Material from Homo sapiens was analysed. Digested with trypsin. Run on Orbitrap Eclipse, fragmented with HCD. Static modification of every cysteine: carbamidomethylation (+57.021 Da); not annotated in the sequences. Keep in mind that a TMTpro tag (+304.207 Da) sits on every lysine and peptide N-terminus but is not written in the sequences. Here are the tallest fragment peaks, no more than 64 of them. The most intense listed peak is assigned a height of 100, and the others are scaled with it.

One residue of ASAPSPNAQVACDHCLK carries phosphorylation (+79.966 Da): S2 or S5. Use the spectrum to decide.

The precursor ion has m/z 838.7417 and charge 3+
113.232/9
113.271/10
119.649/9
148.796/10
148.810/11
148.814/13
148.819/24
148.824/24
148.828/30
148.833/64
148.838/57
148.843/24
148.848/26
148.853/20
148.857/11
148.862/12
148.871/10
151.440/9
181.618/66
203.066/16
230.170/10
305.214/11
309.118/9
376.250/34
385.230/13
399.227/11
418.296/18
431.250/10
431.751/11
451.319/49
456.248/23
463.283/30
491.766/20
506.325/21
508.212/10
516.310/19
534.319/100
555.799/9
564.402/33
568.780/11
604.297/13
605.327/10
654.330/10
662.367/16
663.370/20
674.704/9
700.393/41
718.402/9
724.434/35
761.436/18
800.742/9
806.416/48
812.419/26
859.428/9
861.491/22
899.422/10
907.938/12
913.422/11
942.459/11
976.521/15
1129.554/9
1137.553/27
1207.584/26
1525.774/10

The modified residue is S5: ASAPS(ph)PNAQVACDHCLK. Supporting ion data: b2 at 463.283 and b3 at 534.319. Fit: S5, not S2.

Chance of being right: 0.99
Labelled peaks: {"tag ion": 305.214, "b1": 376.250, "y4++": 431.250, "y1": 451.319, "b2": 463.283, "a3": 506.325, "b3-H2O": 516.310, "b3": 534.319, "y2": 564.402, "y6++": 568.780, "y7++": 604.297, "b5-H3PO4": 700.393, "y3": 724.434, "y4": 861.491, "y5": 976.521, "y7": 1207.584}